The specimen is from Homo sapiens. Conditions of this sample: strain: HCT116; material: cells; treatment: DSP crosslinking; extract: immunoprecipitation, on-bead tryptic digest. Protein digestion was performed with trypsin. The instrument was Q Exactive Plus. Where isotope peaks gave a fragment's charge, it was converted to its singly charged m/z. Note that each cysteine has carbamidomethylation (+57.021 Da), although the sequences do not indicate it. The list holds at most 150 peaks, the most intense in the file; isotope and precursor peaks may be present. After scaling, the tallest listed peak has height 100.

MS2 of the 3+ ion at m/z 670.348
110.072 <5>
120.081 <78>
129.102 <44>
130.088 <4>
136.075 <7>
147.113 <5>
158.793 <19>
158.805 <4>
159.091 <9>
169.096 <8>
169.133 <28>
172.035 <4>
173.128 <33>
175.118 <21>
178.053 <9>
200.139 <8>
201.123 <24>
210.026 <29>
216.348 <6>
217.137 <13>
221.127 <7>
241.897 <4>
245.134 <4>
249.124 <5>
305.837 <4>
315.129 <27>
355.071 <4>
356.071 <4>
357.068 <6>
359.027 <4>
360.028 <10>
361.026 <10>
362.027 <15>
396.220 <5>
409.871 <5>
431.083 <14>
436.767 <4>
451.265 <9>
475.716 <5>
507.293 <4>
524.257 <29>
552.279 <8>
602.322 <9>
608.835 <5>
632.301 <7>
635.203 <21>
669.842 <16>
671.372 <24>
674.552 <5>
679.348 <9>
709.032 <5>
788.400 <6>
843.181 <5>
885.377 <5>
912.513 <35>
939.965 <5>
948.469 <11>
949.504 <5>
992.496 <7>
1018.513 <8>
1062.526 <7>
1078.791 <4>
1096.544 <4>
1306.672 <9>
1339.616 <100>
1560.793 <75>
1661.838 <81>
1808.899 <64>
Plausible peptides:
#1 LSFTSQELSDLRSEIQR | 0.90
Chemical formula: C85H141N25O31
Matched intensity: 38%
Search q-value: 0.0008
Protein: NFX1-type zinc finger-containing protein 1 (ZNFX1, Q9P2E3)
Residues: 1746-1762
Measured neutral mass: 2008.022 Da
Order not shown by the fragments: S5-E7, L8-D10, L11-Q16
Peak labels: 175.12 is y1 | 451.27 is y7 2+ | 608.84 is y10 2+ | 1560.79 is y13 | 1661.84 is y14 | 1808.90 is y15 | 948.47 is y16 2+ | 201.12 is b2 | 939.97 is y16-NH3 2+ | 173.13 is a2 | 120.08 is Imm-F